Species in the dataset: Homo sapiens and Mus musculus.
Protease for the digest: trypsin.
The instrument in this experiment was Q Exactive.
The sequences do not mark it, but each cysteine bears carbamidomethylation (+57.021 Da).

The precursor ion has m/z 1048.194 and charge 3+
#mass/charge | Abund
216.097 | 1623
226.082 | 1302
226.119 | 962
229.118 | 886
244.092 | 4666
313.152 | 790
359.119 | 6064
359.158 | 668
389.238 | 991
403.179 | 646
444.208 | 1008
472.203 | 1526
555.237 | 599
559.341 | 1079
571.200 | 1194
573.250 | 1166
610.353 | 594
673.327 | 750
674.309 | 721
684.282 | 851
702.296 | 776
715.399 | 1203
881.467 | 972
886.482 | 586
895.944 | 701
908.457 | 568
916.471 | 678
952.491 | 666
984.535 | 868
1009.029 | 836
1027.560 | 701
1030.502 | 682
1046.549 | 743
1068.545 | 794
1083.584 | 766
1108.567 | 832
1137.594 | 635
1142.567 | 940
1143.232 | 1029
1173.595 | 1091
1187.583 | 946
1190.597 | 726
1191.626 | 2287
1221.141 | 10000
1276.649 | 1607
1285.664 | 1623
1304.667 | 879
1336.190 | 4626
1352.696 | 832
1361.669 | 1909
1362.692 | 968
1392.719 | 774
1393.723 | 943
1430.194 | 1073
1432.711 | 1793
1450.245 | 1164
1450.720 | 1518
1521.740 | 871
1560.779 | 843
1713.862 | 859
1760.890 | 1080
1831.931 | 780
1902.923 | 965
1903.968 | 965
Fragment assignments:
- 389.238: y3
- 559.341: y5
- 886.482: y8
- 1173.595: y11
- 1304.667: y12
- 1361.669: y13
- 1432.711: y14
- 1560.779: y15
- 1760.890: y17
- 1831.931: y18
- 916.471: y18(2+)
- 1902.923: y19
- 1108.567: y22(2+)
- 1221.141: y24(2+)
- 1285.664: y25(2+)
- 1336.190: y26(2+)
- 1392.719: y27(2+)
- 1450.245: y28(2+)
- 244.092: b2
- 359.119: b3
- 472.203: b4
- 573.250: b5
- 702.296: b6
- 1276.649: y25-H2O(2+)
- 226.082: b2-H2O
- 555.237: b5-H2O
- 684.282: b6-H2O
- 216.097: a2
- 444.208: a4
- 226.119: int(PQ)
- 229.118: int(DI)
- 313.152: int(PQS)
- 610.353: int(PQSILA)
What it could be:
1. NEDITEPQSILAAAEKAGMSAEQAQGLLEK | 99%
Modifications: none
Explained intensity: 67%
Bonds covered: 17 of 29
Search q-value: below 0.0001
Species: Homo sapiens
Neutral mass: 3141.560 Da